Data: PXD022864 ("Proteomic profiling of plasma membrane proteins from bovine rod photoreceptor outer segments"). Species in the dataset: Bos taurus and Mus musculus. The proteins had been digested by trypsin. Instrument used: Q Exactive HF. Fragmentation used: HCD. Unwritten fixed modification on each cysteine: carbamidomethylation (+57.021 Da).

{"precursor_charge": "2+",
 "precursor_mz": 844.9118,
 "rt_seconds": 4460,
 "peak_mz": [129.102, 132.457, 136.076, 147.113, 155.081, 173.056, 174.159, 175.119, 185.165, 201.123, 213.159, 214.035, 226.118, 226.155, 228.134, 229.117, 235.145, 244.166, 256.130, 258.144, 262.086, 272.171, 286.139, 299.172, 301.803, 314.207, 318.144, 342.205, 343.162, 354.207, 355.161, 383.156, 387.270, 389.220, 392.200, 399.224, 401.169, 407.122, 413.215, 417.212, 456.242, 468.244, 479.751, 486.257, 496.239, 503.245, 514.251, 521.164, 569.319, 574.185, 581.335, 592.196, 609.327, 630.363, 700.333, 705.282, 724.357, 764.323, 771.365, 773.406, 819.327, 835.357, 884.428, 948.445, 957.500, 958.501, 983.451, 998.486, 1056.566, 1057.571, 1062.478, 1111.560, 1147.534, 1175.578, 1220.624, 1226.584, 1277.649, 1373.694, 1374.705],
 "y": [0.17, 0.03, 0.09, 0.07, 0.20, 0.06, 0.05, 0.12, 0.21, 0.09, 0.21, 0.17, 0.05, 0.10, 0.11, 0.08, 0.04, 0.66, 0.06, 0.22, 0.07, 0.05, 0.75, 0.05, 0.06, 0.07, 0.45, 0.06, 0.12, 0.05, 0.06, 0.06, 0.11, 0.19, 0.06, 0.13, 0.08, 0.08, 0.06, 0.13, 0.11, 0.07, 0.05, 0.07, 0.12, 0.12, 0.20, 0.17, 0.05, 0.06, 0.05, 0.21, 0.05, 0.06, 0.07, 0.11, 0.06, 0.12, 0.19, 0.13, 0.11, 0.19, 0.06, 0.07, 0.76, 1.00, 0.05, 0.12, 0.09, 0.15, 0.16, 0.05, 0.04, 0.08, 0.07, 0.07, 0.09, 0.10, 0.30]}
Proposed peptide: DGLLDINIANM[+15.9949]GSDPK
Reliability: very high
Other possibilities: n/a
Elemental formula: C70H117N19O27S
Error: +0.2 ppm
Protein: Cyclic nucleotide-gated channel alpha-1 (Cnga1, P29974)
Position in protein: 598-613
Peak assignments:
y1-H2O	129.102
y1	147.113
b2	173.056
y2-H2O	226.155
y2	244.166
a3	258.144
b3	286.139
internal NIA	299.172
internal LLD	342.205
internal DIN	343.162
b4	399.224
internal M[+15.9949]GSD	407.122
internal NIAN	413.215
internal LDIN	456.242
a5	486.257
b5-H2O	496.239
y5	503.245
b5	514.251
b6-H2O	609.327
b7-NH3	724.357
y7	764.323
y8-CH4SO	771.365
y8	835.357
y9	948.445
y10-CH4SO	998.486
y11	1175.578
Another precursor seems to contribute: LVTPGYVPTEQDVLR (2+, m/z 843.96): y1 175.119, b2 213.159, b3 314.207, y3 387.270, y8 957.500, y9 1056.566